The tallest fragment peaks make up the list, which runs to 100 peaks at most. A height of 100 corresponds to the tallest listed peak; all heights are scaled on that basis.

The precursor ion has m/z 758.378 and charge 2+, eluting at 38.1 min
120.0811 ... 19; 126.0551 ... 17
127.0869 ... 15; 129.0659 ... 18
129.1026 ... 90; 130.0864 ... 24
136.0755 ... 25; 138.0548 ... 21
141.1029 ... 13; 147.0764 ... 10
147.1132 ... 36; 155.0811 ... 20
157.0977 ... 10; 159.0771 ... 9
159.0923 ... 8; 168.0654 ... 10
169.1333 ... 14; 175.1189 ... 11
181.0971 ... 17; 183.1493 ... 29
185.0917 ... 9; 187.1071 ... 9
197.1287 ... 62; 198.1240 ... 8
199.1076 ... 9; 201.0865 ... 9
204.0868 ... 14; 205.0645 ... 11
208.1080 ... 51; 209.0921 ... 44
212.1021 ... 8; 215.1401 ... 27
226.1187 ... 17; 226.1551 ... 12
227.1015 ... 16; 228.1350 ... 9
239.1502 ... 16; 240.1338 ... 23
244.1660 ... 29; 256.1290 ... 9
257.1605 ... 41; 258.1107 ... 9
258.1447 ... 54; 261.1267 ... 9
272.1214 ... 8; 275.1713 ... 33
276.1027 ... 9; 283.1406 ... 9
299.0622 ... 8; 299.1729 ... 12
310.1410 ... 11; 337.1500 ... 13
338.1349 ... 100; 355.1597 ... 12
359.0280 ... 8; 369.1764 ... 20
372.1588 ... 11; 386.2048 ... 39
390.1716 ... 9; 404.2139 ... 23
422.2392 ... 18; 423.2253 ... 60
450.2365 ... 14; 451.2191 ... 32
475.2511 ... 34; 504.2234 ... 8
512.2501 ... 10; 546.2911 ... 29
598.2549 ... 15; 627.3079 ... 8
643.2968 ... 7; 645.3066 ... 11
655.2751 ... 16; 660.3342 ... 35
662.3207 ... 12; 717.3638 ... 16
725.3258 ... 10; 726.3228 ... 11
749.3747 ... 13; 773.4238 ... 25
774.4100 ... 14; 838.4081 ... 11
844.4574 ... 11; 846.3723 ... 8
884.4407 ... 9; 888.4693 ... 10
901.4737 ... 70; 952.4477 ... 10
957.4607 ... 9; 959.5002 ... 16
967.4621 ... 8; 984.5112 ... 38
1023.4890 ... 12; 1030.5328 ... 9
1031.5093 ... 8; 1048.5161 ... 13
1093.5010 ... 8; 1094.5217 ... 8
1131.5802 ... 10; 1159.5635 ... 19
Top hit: QPEIM[Oxidation]GALNAAEQK, very high, 99%
Theoretical neutral mass: 1514.7399 Da
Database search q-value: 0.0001
From protein: Hydrophobic surface binding protein A-domain-containing protein (ALT_0314, A0AAN6BRX2)
Peptide ends: one end was not made by the enzyme
Order not fixed by the main ion series: Q1-P2
Ion assignments:
* 129.0659 = internal GA
* 129.1026 = y1-H2O+
* 130.0864 = y1-NH3+
* 147.1132 = y1+
* 198.1240 = a2+
* 199.1076 = internal PE-CO
* 201.0865 = internal AE
* 205.0645 = internal M[Oxidation]G
* 208.1080 = b2-H2O+
* 209.0921 = b2-NH3+
* 226.1187 = b2+
* 227.1015 = internal PE
* 228.1350 = internal LN
* 257.1605 = y2-H2O+
* 258.1107 = internal EQ
* 258.1447 = y2-NH3+
* 261.1267 = internal IM[Oxidation]
* 275.1713 = y2+
* 276.1027 = internal M[Oxidation]GA
* 299.1729 = internal ALN
* 337.1500 = b3-H2O+
* 338.1349 = b3-NH3+
* 355.1597 = b3+
* 372.1588 = internal EIM[Oxidation]-H2O
* 386.2048 = y3-H2O+
* 390.1716 = internal EIM[Oxidation]
* 404.2139 = y3+
* 450.2365 = b4-H2O+
* 451.2191 = b4-NH3+
* 475.2511 = y4+
* 546.2911 = y5+
* 598.2549 = b5-NH3+
* 643.2968 = y6-NH3+
* 655.2751 = b6-NH3+
* 660.3342 = y6+
* 725.3258 = b7-H2O+
* 726.3228 = b7-NH3+
* 749.3747 = p-H2O++
* 773.4238 = y7+
* 838.4081 = b8-H2O+
* 844.4574 = y8+
* 884.4407 = y9-NH3+
* 901.4737 = y9+
* 952.4477 = b9-H2O+
* 984.5112 = y10-CH4SO+
* 1023.4890 = b10-H2O+
* 1048.5161 = y10+
* 1094.5217 = b11-H2O+

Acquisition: Sample conditions: material: conidial surface peptides (trypsin shaving); medium: potato dextrose agar. Proteins were subjected to digestion with trypsin. Acquired on Q Exactive HF.